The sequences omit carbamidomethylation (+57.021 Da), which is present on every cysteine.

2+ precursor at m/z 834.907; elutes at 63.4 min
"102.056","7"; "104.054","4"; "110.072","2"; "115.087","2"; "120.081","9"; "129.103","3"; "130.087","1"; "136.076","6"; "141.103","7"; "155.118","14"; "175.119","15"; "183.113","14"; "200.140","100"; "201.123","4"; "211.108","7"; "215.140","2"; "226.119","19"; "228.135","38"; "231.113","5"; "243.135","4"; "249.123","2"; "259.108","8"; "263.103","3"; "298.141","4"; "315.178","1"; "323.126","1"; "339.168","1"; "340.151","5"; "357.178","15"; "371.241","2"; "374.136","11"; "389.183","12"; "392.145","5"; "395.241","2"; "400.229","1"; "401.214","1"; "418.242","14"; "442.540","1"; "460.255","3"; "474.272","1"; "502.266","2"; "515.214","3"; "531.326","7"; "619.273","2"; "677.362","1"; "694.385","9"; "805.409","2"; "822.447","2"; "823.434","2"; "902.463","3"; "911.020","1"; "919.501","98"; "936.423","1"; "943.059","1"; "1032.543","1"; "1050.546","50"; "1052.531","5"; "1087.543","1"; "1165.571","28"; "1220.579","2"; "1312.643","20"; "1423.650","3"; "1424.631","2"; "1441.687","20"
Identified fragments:
102.056: imm(E)
104.054: imm(M)
120.081: imm(F)
136.076: imm(Y)
175.119: y1+
200.140: a2+
211.108: b2-NH3+
215.140: IE-CO internal
226.119: PQ internal
228.135: b2+
243.135: IE internal
263.103: FD internal
339.168: b3-H2O+
340.151: b3-NH3+
357.178: b3+
374.136: EFD-H2O internal
389.183: PQY internal
392.145: EFD internal
400.229: y4-H2O+
401.214: y4-NH3+
418.242: y4+
460.255: y8++
502.266: PQYI internal
531.326: y5+
619.273: b5+
677.362: y6-NH3+
694.385: y6+
822.447: y7+
919.501: y8+
1050.546: y9+
1165.571: y10+
1312.643: y11+
1441.687: y12+
Peptide call: NIEFDMPQYIGSVR
Est. probability: 0.99
Modified residues: none
Monoisotopic mass: 1667.7977 Da
Matched intensity: 83%
Bond coverage: 10 of 13

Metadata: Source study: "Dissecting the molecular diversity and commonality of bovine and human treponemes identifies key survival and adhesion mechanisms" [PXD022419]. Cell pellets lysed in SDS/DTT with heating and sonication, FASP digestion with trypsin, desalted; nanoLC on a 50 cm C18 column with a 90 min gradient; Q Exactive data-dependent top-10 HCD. Experimental condition: material: cell pellet. Proteolytic enzyme: trypsin. The instrument was Q Exactive.